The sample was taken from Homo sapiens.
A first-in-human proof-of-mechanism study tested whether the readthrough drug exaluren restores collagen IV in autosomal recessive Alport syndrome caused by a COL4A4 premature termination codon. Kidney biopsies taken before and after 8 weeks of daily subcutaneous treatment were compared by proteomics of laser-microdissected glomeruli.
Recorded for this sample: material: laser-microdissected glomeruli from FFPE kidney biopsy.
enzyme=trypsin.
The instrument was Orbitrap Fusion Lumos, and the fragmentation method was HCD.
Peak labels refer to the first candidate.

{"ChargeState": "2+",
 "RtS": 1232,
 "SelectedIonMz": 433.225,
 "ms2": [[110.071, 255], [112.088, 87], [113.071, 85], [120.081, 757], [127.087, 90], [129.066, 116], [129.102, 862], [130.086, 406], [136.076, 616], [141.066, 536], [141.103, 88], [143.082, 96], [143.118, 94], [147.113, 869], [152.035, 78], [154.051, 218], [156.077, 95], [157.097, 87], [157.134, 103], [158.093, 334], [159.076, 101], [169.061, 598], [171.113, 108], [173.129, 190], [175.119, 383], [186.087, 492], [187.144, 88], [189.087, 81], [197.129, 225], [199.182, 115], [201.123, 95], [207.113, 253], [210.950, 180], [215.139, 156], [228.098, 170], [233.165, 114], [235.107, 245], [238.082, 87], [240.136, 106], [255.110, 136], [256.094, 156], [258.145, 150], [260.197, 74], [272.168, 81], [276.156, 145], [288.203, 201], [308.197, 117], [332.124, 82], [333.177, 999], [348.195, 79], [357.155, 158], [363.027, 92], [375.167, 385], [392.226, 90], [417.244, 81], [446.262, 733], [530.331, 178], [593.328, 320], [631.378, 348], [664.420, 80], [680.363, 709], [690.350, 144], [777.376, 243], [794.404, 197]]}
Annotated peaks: 147.113 -> y1, 276.156 -> y2, 333.177 -> y3, 446.262 -> y4, 593.328 -> y5, 680.363 -> y6, 794.404 -> y7, 186.087 -> b2, 129.102 -> y1-H2O, 130.086 -> y1-NH3, 258.145 -> y2-H2O, 777.376 -> y7-NH3, 169.061 -> b2-NH3, 255.110 -> b3-H2O, 256.094 -> b3-NH3, 158.093 -> a2, 143.118 -> internal LG-CO, 171.113 -> internal LG, 207.113 -> internal SF-CO, 235.107 -> internal SF, 348.195 -> internal SFL, 120.081 -> immonium F
Call: ANSFLGEK
Estimated probability: 99%
Close rivals: nothing close
Elemental formula: C38H60N10O13
Calculated monoisotopic mass: 864.4341 Da
Share of listed intensity explained: 57%
Species: Homo sapiens
Order taken from the database: none